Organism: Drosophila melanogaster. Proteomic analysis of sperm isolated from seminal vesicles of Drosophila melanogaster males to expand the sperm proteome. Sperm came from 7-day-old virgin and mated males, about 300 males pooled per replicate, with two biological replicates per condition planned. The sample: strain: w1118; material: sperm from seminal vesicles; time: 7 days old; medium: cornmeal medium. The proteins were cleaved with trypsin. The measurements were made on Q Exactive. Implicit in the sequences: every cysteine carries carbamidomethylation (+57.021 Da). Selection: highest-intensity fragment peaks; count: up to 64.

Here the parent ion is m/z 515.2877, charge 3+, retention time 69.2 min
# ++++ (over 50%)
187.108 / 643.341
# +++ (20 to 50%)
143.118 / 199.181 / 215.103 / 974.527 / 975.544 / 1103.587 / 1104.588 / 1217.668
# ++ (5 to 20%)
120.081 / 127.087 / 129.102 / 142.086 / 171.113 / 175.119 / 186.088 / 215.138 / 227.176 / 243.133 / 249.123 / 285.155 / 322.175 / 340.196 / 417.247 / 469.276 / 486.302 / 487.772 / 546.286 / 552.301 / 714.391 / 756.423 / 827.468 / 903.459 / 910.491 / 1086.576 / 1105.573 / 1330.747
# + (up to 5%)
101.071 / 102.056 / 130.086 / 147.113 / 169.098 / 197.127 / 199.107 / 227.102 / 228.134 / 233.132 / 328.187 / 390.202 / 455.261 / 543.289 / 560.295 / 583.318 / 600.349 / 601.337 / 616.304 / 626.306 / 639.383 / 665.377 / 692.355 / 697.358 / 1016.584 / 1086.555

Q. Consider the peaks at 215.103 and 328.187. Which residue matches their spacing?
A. The residue mass of leucine or isoleucine (L/I) is 113.084, which matches the gap of 113.084.

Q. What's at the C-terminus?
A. Lysine, K.

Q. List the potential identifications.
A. DVIIEFLNNPNKK
Confidence: confident, 99%

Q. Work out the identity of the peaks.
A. 102.056 (E immonium), 120.081 (F immonium), 129.102 (y1-H2O), 130.086 (y1-NH3), 147.113 (y1), 187.108 (a2), 215.103 (b2), 328.187 (b3), 340.196 (internal PNK), 390.202 (internal IEF), 469.276 (y4-NH3), 486.302 (y4), 487.772 (y8++), 543.289 (y9-H2O++), 552.301 (y9++), 583.318 (y5-NH3), 600.349 (y5), 665.377 (y11++), 697.358 (y6-NH3), 714.391 (y6), 827.468 (y7), 974.527 (y8), 1086.555 (y9-NH3), 1103.587 (y9), 1104.588 (y9 13C)
Further peaks fit a co-eluting peptide: AVVGQIAM(ox)IPELER [z=3] - 171.113 (b2), 175.119 (y1), 417.247 (y3), 455.261 (b5), 546.286 (y4), 639.383 (b7), 643.341 (y5), 756.423 (y6), 903.459 (y7)